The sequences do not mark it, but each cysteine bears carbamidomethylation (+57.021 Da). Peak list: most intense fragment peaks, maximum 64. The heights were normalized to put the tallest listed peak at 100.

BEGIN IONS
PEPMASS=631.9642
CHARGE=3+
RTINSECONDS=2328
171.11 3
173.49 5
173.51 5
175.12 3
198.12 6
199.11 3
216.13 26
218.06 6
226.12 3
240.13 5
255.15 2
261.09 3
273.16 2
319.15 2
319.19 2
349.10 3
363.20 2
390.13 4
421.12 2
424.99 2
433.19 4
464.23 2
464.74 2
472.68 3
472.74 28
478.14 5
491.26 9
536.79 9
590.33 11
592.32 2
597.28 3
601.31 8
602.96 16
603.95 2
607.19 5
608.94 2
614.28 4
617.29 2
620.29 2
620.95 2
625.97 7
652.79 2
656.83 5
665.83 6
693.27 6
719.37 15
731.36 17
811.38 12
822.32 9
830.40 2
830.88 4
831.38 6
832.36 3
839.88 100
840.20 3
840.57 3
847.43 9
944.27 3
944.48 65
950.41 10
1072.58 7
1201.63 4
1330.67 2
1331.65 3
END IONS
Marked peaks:
175.12	y1 +R
363.20	y3 +TS
491.26	y4 +Q
590.33	y5 +V
719.37	y6 +E
847.43	y7 +Q
944.48	y8 +P
472.74	y8 2+
1072.58	y9 +K
536.79	y9 2+
1201.63	y10 +E
601.31	y10 2+
1330.67	y11 +E
665.83	y11 2+
731.36	y12 2+ +M
811.38	y13 2+ +C
839.88	y14 2+ +G
602.96	y15 3+ +K
216.13	b2 +SK
273.16	b3 +G
433.19	b4 +C
693.27	b6 +ME
822.32	b7 +E
950.41	b8 +K
652.79	b11 2+ +PQE
830.40	y7-NH3
464.23	y8-NH3 2+
656.83	y11-H2O 2+
830.88	y14-H2O 2+
831.38	y14-NH3 2+
198.12	b2-H2O
199.11	b2-NH3
255.15	b3-H2O
625.97	parent-H2O 3+
218.06	internal-GC
226.12	internal-PQ
261.09	internal-ME
349.10	internal-GCM
390.13	internal-MEE
421.12	internal-CME
478.14	internal-GCME
Candidates, best first:
#1 SKGCMEEKPQEVQTSR, probability 99%
Modified residues: only the fixed ones
Chemical formula: C75H128N24O29S2
Intensity explained: 87%
Protein: NAD-dependent protein deacetylase sirtuin-1 (SIRT1, Q96EB6)
Organism: Homo sapiens
Residues the ladder does not order: T14-S15

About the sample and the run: The sample was prepared from Homo sapiens. Recorded for this sample: material: recombinant acetylated p53 with Sirt1; genotype: p53 wild type (tetrameric), acetylated by p300; treatment: Sirt1 deacetylation with NAD+; time: 0 min after Sirt1 addition; extract: ArgC digest. Spectra were acquired by HCD fragmentation.